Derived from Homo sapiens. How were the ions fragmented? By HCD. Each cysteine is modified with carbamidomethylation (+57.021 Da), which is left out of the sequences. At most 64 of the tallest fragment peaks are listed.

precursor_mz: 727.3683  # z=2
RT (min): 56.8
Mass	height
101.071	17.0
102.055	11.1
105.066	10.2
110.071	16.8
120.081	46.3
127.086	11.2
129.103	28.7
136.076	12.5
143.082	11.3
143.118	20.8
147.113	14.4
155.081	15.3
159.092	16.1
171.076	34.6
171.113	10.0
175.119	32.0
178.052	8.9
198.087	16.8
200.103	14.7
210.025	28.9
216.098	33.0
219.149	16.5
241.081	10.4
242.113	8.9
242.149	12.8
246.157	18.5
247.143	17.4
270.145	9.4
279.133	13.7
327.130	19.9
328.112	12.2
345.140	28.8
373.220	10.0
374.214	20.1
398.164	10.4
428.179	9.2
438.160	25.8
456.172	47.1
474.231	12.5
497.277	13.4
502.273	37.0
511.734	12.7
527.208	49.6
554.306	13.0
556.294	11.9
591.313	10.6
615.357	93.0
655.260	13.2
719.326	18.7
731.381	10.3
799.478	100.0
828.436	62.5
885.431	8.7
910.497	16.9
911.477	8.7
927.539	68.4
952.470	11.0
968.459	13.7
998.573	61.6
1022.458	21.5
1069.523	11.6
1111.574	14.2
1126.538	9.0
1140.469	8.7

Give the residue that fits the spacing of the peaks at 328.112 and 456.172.
A gap of 128.060 fits glutamine (Q), residue mass 128.059.

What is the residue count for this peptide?
Length: 13 residues.

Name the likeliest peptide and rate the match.
[Gln->pyro-Glu]-QESQAQAILQQAR (90%)

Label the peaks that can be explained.
101.071 (Imm-Q), 102.055 (Imm-E), 175.119 (y1), 198.087 (int(SQ-H2O)), 200.103 (int(QA)), 216.098 (int(SQ)), 241.081 (b2), 242.149 (int(LQ)), 246.157 (y2), 327.130 (int(ESQ-H2O)), 328.112 (b3), 345.140 (int(ESQ)), 374.214 (y3), 428.179 (a4), 438.160 (b4-H2O), 456.172 (b4), 502.273 (y4), 527.208 (b5), 615.357 (y5), 655.260 (b6), 799.478 (y7), 927.539 (y8), 952.470 (b9), 998.573 (y9)

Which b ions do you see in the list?
b2, b3, b4, b5, b6 and b9.